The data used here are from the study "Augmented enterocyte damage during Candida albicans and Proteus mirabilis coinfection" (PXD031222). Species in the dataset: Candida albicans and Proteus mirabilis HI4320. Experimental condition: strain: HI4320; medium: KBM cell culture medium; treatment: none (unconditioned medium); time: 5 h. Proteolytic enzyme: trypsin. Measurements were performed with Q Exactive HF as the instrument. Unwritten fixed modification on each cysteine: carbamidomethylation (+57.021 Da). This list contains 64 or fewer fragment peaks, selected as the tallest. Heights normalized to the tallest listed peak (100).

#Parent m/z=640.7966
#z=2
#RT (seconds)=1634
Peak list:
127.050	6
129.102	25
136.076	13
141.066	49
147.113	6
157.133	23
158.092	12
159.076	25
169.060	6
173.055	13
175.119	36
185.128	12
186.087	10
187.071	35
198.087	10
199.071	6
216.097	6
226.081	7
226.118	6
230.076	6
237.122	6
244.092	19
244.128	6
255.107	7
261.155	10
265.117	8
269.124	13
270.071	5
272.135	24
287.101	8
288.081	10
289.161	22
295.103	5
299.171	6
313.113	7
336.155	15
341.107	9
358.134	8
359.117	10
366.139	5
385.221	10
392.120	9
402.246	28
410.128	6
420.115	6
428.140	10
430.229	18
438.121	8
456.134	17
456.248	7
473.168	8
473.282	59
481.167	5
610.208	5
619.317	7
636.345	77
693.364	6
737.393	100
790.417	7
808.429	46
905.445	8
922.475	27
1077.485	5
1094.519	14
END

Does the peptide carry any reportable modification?
No, none to report.

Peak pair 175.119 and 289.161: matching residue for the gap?
The match is asparagine (N): gap 114.042, residue mass 114.043.

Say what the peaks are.
175.12 y1 +R; 289.16 y2 +N; 402.25 y3 +L; 473.28 y4 +A; 636.35 y5 +Y; 737.39 y6 +T; 808.43 y7 +A; 922.48 y8 +N; 1094.52 y10 +GD; 187.07 b2 +AD; 244.09 b3 +G; 359.12 b4 +D; 158.09 y1-NH3; 272.14 y2-NH3; 385.22 y3-NH3; 619.32 y5-NH3; 790.42 y7-H2O; 905.45 y8-NH3; 1077.49 y10-NH3; 169.06 b2-H2O; 226.08 b3-H2O; 341.11 b4-H2O; 456.13 b5-NH3; 159.08 a2; 216.10 a3; 157.13 internal AL-CO; 173.06 internal DG; 185.13 internal AL; 186.09 internal NA; 230.08 internal DN; 237.12 internal TY-CO; 265.12 internal TY; 288.08 internal DGD; 299.17 internal ALN; 336.16 internal ATY; 358.13 internal GDNA; 136.08 imm Y

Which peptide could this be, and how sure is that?
ADGDNATYALNR (secure, 99%)